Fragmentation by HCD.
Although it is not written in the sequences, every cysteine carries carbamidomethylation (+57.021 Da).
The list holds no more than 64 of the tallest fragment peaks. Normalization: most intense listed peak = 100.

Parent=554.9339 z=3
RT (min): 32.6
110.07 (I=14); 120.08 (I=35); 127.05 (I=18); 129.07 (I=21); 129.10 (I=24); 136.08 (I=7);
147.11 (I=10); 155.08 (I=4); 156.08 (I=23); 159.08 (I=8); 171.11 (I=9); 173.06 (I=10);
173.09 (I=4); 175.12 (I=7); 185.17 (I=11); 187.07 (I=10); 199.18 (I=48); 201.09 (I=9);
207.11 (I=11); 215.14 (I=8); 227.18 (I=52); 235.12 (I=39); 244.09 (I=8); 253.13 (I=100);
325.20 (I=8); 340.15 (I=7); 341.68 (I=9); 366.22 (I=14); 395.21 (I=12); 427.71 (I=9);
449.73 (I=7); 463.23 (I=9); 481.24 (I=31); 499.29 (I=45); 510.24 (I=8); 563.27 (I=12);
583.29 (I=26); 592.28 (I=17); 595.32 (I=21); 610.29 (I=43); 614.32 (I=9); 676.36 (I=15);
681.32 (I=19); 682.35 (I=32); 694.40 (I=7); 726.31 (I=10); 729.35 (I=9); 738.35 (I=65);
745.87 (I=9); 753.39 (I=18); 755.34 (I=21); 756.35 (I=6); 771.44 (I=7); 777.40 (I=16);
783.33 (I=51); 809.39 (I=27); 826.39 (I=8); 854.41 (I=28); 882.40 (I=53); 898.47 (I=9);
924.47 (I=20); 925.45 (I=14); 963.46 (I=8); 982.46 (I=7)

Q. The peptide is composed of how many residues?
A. Residues: 16.

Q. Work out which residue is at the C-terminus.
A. H, that is, histidine.

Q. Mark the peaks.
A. 110.07 = imm H; 156.08 = y1; 173.06 = b2; 235.12 = y2-H2O; 253.13 = y2; 325.20 = internal-PAR; 366.22 = y3; 427.71 = b8^2+; 463.23 = b9^2+; 481.24 = y4; 583.29 = internal-PAREE; 592.28 = y5-H2O; 610.29 = y5; 682.35 = internal-PAREEV; 738.35 = y7; 745.87 = y14^2+; 755.34 = b7; 809.39 = y8; 854.41 = b8; 925.45 = b9; 982.46 = b10

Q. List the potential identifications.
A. GDPAREEVAGAEDLPH
Estimated probability: 0.99

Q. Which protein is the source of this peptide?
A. Uncharacterized protein C6orf141 (C6orf141, Q5SZD1), residues 103 to 118.

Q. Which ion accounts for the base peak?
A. m/z 253.13 is assigned as y2, that is, the last 2 residues (PH), charge 1+.

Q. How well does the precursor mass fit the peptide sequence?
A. The error is +9.2 ppm, given a calculated m/z of 554.9288.